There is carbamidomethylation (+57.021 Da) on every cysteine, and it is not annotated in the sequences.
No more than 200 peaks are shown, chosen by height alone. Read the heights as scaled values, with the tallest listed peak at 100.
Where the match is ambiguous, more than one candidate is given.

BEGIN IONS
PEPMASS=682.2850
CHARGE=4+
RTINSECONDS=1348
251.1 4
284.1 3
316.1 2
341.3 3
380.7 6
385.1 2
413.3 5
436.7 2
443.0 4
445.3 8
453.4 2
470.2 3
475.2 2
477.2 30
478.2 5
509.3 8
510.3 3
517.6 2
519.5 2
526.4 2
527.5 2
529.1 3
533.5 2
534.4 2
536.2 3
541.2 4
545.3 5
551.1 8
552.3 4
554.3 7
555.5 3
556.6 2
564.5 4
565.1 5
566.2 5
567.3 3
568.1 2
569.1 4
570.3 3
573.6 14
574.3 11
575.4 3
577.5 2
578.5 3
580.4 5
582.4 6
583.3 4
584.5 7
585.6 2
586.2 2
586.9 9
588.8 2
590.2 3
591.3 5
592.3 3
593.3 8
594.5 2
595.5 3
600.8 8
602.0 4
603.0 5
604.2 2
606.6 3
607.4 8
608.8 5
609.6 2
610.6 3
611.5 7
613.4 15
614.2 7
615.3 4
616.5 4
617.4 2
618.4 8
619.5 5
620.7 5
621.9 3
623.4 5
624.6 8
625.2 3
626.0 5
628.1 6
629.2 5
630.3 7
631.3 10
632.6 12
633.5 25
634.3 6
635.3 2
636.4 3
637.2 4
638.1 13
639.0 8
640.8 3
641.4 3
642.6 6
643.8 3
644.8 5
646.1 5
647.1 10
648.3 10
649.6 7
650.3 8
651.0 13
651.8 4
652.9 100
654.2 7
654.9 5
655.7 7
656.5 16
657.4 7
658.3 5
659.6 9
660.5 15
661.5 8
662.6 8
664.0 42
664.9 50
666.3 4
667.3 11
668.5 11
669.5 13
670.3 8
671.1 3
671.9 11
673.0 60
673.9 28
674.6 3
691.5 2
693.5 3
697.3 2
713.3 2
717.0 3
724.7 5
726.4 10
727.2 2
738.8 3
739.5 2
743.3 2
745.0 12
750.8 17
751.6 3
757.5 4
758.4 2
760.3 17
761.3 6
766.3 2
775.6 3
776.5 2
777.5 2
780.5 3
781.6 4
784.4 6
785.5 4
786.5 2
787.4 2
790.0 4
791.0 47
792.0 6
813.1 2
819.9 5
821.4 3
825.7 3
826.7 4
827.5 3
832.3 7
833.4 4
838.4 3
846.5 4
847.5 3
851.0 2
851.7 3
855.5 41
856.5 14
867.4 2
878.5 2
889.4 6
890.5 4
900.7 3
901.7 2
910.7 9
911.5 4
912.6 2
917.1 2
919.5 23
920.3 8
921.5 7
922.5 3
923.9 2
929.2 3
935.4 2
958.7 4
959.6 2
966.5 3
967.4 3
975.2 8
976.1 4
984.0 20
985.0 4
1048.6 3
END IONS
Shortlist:
1) HIPEPGEEQEEDTEEEEDEDGRK (prob. 99%)
Modified residues: none
Calculated monoisotopic mass: 2725.1111 Da
Mass error: -0.1 ppm
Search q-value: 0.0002
Source protein: RING-type domain-containing protein (CHLRE_10g451350v5, A0A2K3DB65)
Order taken from the database: H1-E4, D12-K23
Identified fragments:
y_12²⁺: 726.4
y_13²⁺: 791.0
y_14²⁺: 855.5
y_15²⁺: 919.5
y_16²⁺: 984.0
y_16³⁺: 656.5
y_19³⁺: 750.8
b_4: 477.2
b_5: 574.3
b_6: 631.3
b_7: 760.3
b_8²⁺: 445.3
b_11²⁺: 638.1
b_6-H2O or y_15³⁺: 613.4
b_4 13C: 478.2
b_5 13C: 575.4
b_7 13C: 761.3

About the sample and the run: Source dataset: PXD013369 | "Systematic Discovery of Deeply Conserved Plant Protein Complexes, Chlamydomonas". The sample analysed here came from Chlamydomonas reinhardtii. The sample: run type: fraction series; material: whole cells; fraction: 50. The digesting enzyme was trypsin. Fragmentation was carried out by CID. Fragment m/z values are accurate only to about 0.5.